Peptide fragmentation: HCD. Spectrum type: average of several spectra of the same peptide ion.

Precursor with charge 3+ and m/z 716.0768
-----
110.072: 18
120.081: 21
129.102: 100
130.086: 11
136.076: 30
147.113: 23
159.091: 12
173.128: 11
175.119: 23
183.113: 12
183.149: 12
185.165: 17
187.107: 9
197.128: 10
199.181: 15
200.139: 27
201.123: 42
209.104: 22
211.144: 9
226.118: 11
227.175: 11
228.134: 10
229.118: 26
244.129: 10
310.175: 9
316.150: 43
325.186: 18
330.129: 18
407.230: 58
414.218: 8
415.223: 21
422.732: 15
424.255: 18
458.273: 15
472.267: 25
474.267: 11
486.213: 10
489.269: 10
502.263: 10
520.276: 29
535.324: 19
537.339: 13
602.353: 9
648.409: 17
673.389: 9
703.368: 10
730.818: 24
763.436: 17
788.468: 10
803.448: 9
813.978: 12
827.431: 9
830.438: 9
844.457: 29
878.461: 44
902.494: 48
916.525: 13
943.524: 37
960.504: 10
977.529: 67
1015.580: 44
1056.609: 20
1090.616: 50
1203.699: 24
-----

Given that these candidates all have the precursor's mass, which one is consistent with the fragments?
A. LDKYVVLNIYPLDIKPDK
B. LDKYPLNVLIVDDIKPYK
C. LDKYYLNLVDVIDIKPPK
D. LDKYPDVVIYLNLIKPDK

B - LDKYPLNVLIVDDIKPYK. Matched b and y ion counts: 5 for A, 20 for B, 4 for C and 4 for D.

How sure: 0.99
Fragment ions: y1-H2O 129.102, y8 977.529, y3 407.230, y9 1090.616, y7 878.461, a2 201.123, b8 943.524, immonium Y 136.076, b4 520.276, b7 844.457, internal LN-CO 200.139, b2 229.118, b8^2+ 472.267, y10 1203.699, y1 147.113, b9 1056.609, y4 535.324, internal PLN 325.186, internal VDD 330.129, internal PLNV 424.255, y5 648.409, y6 763.436, internal LI-CO 199.181, b7^2+ 422.732, internal PLNVL 537.339, internal PL-CO 183.149, y14^2+ 813.978, y1-NH3 130.086, internal LI 227.175, internal DK 244.129, y8-NH3 960.504, internal LN 228.134, y8^2+ 489.269, b4-H2O 502.263, b7-NH3 827.431, internal PL 211.144, y2 310.175, y10^2+ 602.353, b7-NH3^2+ 414.218